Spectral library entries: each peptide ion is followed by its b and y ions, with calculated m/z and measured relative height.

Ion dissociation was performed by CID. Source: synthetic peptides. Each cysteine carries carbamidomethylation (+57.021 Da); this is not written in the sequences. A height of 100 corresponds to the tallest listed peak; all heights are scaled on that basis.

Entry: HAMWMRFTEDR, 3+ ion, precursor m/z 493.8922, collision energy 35
	175.119	11 [y1]
	209.103	16 [b2]
	210.098	1 [y3²⁺]
	290.146	18 [y2]
	340.144	2 [b3]
	407.186	5 [b6²⁺]
	412.206	2 [y6²⁺]
	419.188	1 [y3]
	477.727	2 [y7²⁺]
	480.720	2 [b7²⁺]
	520.236	2 [y4]
	526.223	2 [b4]
	531.244	3 [b8²⁺]
	570.766	12 [y8²⁺]
	595.765	31 [b9²⁺]
	636.287	51 [y9²⁺]
	653.279	33 [b10²⁺]
	657.264	1 [b5]
	667.305	5 [y5]
	671.805	100 [y10²⁺]

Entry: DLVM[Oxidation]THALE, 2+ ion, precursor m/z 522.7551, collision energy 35
	148.060	6 [y1]
	229.118	34 [b2]
	235.124	7 [y4²⁺]
	261.145	29 [y2]
	285.648	4 [y5²⁺]
	328.187	13 [b3]
	332.182	6 [y3]
	357.168	6 [b6²⁺]
	359.165	4 [y6²⁺]
	392.687	15 [b7²⁺]
	408.700	40 [y7²⁺]
	449.229	77 [b8²⁺]
	465.242	21 [y8²⁺]
	469.241	15 [y4]
	475.222	15 [b4]
	570.288	16 [y5]
	576.270	5 [b5]
	713.329	10 [b6]
	717.324	38 [y6]
	784.366	26 [b7]
	816.392	35 [y7]
	897.450	100 [b8]

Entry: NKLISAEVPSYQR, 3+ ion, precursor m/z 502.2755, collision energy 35
	175.119	2 [y1]
	243.145	2 [b2]
	303.178	1 [y2]
	325.666	77 [y5²⁺]
	375.201	6 [y6²⁺]
	378.716	8 [b7²⁺]
	428.250	67 [b8²⁺]
	466.241	5 [y3]
	469.313	11 [b4]
	475.241	2 [y8²⁺]
	476.777	4 [b9²⁺]
	518.757	5 [y9²⁺]
	520.293	2 [b10²⁺]
	553.273	6 [y4]
	627.382	2 [b6]
	631.841	1 [y11²⁺]
	650.326	100 [y5]
	665.854	1 [b12²⁺]
	695.888	1 [y12²⁺]
	749.394	2 [y6]
	756.425	31 [b7]
	855.493	36 [b8]